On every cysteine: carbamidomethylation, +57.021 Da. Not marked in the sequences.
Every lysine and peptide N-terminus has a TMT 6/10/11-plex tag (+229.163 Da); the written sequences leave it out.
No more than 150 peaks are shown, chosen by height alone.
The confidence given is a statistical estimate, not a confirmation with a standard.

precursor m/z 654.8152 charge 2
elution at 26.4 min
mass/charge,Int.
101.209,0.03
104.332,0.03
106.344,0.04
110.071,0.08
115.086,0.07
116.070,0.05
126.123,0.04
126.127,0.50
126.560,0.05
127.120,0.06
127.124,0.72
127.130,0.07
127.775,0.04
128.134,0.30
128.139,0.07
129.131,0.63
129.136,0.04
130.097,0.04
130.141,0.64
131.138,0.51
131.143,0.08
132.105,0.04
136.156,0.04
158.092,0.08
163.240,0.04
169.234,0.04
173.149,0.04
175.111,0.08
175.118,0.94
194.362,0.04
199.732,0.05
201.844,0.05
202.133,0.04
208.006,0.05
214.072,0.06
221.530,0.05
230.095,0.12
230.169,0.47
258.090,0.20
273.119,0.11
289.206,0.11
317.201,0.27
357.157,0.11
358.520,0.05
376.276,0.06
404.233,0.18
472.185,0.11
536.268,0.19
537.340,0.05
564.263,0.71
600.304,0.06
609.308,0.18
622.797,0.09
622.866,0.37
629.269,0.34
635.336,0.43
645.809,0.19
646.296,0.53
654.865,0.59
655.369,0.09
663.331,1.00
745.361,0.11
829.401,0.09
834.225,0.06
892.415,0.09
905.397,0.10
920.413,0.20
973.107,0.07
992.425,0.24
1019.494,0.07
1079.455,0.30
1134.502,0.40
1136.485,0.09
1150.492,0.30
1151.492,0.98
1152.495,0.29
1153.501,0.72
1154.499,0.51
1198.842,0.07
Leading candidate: SSCVPCVDR [99%]
Modified residues: only the fixed ones
Monoisotopic mass: 1307.6165 Da
Precursor error: -0.5 ppm
Backbone bonds with an ion: 6 of 8
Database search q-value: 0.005
Protein: Serotransferrin (TF, A0ABI7XZV6)
Protein positions: 175-183
Precursor neutral mass: 1307.616 Da
Specificity: one end was not made by the enzyme
Residues the ladder does not order: P5-C6, V7-D8
Peak labels: 663.331 is b(4), 175.118 is y(1), 127.124 is reporter, 564.263 is b(3), 130.141 is reporter, 129.131 is reporter, 646.296 is y(5), 131.138 is reporter, 126.127 is reporter, 230.169 is intact tag, 635.336 is a(4), 1134.502 is b(8), 629.269 is y(5)-17, 128.134 is reporter, 317.201 is b(1), 992.425 is y(8), 920.413 is b(6), 258.090 is int. PC, 645.809 is parent-18(2+), 536.268 is a(3), 404.233 is b(2), 230.095 is int. PC-28, 357.157 is int. CVP, 273.119 is y(2)-17, 745.361 is y(6), 472.185 is int. PCVD, 289.206 is a(1), 905.397 is y(7), 892.415 is a(6), 158.092 is y(1)-17, 131.143 is reporter, 127.130 is reporter, 128.139 is reporter, 127.120 is reporter, 129.136 is reporter, 126.123 is reporter

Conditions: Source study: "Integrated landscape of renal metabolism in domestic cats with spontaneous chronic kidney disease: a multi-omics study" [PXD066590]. Species of origin: Felis catus. Digestion of the proteins employed trypsin. The spectra were recorded on Orbitrap Fusion Lumos.